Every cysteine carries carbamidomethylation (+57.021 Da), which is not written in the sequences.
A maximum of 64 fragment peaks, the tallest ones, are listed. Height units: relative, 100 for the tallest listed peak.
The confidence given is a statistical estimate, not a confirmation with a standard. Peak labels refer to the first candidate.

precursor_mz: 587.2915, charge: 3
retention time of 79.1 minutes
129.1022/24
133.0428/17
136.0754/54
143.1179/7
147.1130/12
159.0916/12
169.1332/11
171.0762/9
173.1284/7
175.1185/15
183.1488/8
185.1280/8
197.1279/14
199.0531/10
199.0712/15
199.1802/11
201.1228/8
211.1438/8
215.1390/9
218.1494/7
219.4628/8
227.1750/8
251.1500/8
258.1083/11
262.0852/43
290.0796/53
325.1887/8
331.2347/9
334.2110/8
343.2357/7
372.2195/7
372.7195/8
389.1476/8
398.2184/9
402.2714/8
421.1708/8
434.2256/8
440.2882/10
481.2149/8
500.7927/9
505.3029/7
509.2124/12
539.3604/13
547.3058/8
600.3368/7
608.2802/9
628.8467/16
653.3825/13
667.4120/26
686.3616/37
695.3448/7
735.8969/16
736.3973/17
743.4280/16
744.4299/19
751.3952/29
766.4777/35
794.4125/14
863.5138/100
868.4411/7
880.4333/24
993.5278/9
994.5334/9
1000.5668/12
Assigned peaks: 175.1185 is y1; 653.3825 is y5; 863.5138 is y7; 1000.5668 is y8; 500.7927 is y8²⁺; 600.3368 is y11²⁺; 628.8467 is y12²⁺; 686.3616 is y13²⁺; 735.8969 is y14²⁺; 290.0796 is b2; 389.1476 is b3; 133.0428 is a1; 262.0852 is a2; 880.4333 is parent²⁺; 736.3973 is y14²⁺ M+1
First choice: CEVN[Deamidated]GAGAHPLFAFLR, confident
Calculated mass: 1758.8512 Da | Precursor mass error: +0.8 ppm | Explained intensity: 40% | Bonds covered: 8 of 15 | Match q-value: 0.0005 | Source protein: Glutathione peroxidase 1 (GPX1, P07203) | Protein positions: 115-130 | Precursor neutral mass: 1758.853 Da

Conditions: Species: Homo sapiens. Label-free LC-MS/MS profiling of the normal human proteome across histologically normal tissues and organs collected at autopsy, combined with biological fluid data from healthy individuals. Tissues were pooled by tissue type and processed in duplicate; the runs here cover two brain regions. The enzyme used for digestion was trypsin. Instrument: Q Exactive HF; fragmentation: HCD.